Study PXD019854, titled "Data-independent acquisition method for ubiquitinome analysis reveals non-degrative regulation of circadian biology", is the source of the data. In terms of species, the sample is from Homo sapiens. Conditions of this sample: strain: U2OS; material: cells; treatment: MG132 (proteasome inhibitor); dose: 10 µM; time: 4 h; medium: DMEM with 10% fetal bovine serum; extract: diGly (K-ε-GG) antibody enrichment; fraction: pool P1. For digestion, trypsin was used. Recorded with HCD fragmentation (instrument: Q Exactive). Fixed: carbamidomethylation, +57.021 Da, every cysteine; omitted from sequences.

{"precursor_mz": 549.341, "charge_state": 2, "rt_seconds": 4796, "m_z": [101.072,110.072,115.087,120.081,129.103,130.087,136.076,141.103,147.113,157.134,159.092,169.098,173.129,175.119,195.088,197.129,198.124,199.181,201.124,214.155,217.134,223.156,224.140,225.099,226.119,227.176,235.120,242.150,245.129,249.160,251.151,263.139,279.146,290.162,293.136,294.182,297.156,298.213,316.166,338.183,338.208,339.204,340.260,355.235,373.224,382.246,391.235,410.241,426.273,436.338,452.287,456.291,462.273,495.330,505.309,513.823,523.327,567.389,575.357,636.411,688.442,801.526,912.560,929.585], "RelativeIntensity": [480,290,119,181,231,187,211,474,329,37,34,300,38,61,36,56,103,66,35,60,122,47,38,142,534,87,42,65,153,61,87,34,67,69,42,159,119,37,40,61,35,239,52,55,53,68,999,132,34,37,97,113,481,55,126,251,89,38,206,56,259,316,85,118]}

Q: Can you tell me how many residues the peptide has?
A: Residue count: 10.

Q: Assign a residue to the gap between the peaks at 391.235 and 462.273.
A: The gap equals 71.038 and corresponds to alanine (A), which has a residue mass of 71.037.

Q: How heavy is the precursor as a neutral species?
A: 1096.667 Da, found by subtracting 1.00728 from the m/z and multiplying the difference by 2.

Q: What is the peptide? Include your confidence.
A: APQLLIAPFK
Probability correct: 0.99

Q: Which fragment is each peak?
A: 391.24 -> y3; 226.12 -> int PQ; 462.27 -> y4; 101.07 -> imm Q; 141.10 -> a2; 147.11 -> y1; 801.53 -> y7; 169.10 -> b2; 688.44 -> y6; 513.82 -> y9(2+); 339.20 -> int PQL; 129.10 -> y1-18; 575.36 -> y5; 130.09 -> y1-17; 120.08 -> imm F; 294.18 -> y2; 245.13 -> int PF; 410.24 -> b4; 217.13 -> int PF-28; 297.16 -> b3; 929.59 -> y8; 198.12 -> int PQ-28; 452.29 -> int PQLL; 523.33 -> b5; 227.18 -> int LL; 912.56 -> y8-17; 382.25 -> a4; 279.15 -> b3-18; 199.18 -> int LL-28; 242.15 -> int QL; 214.16 -> int QL-28; 636.41 -> b6; 495.33 -> a5; 355.24 -> int QLL; 373.22 -> y3-18; 340.26 -> int LLI; 316.17 -> int APF; 298.21 -> int LIA

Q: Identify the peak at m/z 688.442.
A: The ion at m/z 688.442 is y6, corresponding to the last 6 residues (LIAPFK), charge 1+.

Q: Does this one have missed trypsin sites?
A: None.